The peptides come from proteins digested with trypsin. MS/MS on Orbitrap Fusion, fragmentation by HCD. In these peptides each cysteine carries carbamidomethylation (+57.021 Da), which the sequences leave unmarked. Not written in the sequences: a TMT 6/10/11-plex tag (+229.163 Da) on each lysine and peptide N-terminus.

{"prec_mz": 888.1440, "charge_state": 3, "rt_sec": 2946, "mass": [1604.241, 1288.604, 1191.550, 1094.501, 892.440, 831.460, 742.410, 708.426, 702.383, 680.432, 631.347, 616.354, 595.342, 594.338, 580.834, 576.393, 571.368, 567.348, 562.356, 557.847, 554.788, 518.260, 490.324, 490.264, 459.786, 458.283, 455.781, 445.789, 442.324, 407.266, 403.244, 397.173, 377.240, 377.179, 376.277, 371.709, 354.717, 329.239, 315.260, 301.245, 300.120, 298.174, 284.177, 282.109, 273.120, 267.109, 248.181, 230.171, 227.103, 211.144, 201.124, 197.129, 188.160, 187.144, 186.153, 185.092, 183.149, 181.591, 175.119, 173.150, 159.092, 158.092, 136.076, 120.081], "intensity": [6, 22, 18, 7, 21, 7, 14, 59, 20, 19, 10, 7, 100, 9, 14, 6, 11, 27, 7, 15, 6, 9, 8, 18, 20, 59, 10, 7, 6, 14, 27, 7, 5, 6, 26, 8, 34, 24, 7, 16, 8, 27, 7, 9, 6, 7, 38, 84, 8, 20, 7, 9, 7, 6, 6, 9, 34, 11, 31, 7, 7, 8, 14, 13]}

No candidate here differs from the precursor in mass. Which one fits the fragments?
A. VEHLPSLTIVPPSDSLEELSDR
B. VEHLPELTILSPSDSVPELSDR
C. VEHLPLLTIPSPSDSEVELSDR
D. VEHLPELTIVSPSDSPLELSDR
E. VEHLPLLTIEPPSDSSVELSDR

E, i.e. VEHLPLLTIEPPSDSSVELSDR. b and y ions matched in the spectrum: 10 for A, 11 for B, 11 for C, 10 for D and 15 for E.

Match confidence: 0.99
Annotation:
158.092: y1-NH3
175.119: y1
183.149: int(LP-CO)
185.092: int(PS)
201.124: int(LS)
211.144: int(LP)
227.103: int(EP)
230.171: tag ion
267.109: int(EH)
273.120: y2-NH3
282.109: int(PSD-H2O)
298.174: b3²⁺
300.120: int(PSD)
301.245: a1
329.239: b1
354.717: b4²⁺
377.179: y3
397.173: int(PPSD)
403.244: b5²⁺
458.283: b2
459.786: b6²⁺
490.264: y4
557.847: b8-H2O²⁺
567.348: a3
595.342: b3
680.432: a4
708.426: b4
892.440: y8
1094.501: y10
1191.550: y11
1288.604: y12